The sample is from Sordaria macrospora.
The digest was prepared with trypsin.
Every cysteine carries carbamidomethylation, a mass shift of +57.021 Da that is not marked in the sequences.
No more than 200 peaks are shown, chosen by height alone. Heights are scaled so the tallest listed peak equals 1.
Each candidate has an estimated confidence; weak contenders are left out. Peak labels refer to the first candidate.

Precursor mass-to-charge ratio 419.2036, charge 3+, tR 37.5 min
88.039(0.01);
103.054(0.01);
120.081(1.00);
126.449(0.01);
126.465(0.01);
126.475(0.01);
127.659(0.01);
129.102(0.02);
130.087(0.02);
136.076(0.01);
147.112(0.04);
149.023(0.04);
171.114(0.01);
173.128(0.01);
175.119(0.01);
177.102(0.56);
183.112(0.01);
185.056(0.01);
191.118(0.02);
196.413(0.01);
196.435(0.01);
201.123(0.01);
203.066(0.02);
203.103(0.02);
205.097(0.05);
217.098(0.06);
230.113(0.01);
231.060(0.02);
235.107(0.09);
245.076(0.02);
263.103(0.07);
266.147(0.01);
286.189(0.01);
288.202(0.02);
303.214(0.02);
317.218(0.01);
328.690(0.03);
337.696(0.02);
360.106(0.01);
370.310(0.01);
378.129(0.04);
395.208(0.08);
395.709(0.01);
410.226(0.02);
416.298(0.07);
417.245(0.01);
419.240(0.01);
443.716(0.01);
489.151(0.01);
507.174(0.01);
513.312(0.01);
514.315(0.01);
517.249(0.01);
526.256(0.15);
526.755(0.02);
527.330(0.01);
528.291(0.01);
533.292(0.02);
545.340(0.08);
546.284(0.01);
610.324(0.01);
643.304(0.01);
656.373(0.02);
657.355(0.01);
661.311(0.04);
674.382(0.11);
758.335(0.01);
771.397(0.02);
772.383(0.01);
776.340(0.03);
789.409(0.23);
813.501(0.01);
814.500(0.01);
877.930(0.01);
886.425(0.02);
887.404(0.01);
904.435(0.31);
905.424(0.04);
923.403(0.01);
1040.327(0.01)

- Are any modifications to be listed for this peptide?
  Negative.

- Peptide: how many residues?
  Peptide length = 10 residues.

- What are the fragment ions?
  147.11	y1 +K
303.21	y2 +R
416.30	y3 +L
545.34	y4 +E
674.38	y5 +E
337.70	y5^2
789.41	y6 +D
395.21	y6^2
904.44	y7 +D
526.26	y8^2 +F
205.10	b2 +GF
129.10	y1-18
130.09	y1-17
286.19	y2-17
527.33	y4-18
656.37	y5-18
657.36	y5-17
328.69	y5-18^2
771.40	y6-18
772.38	y6-17
886.43	y7-18
887.40	y7-17
443.72	y7-18^2
517.25	y8-18^2
177.10	a2
203.07	int. DD-28
231.06	int. DD
235.11	int. FD-28
245.08	int. DE
263.10	int. FD
360.11	int. DDE
378.13	int. FDD
507.17	int. FDDE
88.04	imm. D
120.08	imm. F
395.71	y6^2+i
526.76	y8^2+i

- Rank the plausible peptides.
  - GFFDDEELRK - 99%

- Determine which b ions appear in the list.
  b2.